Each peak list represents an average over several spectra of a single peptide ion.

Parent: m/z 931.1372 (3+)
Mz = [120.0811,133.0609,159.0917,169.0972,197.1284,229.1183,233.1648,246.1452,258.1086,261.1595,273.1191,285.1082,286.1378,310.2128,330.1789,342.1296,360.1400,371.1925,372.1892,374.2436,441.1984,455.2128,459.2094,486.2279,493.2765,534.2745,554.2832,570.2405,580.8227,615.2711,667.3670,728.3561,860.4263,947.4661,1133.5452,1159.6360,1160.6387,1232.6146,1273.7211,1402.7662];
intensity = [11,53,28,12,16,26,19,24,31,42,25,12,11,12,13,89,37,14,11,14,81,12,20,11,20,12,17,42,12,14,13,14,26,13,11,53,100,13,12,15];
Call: LFLC(+57.02)SPAASWVSGQILTVSGGGVQELN(+0.98) [0.45] or LFLC(+57.02)SPAASWVSGQILTVSGGGVQ(+0.98)ELN [0.30] or LFLC(+57.02)SPAASWVSGQ(+0.98)ILTVSGGGVQELN [0.15]
The peaks do not settle the modification site.
Protein: 7alpha-hydroxysteroid dehydrogenase (hdhA, P0AET8) | Location: 229-255 | Organism: Escherichia coli
Matched peaks (top candidate): imm(F) at 120.0811, imm(W) at 159.0917, y2-H2O at 229.1183, a2 at 233.1648, b2 at 261.1595, b3 at 374.2436, b4 at 534.2745, b8 at 860.4263, b9 at 947.4661, b10 at 1133.5452, b11 at 1232.6146

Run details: Source species: Escherichia coli. The method of fragmentation was HCD.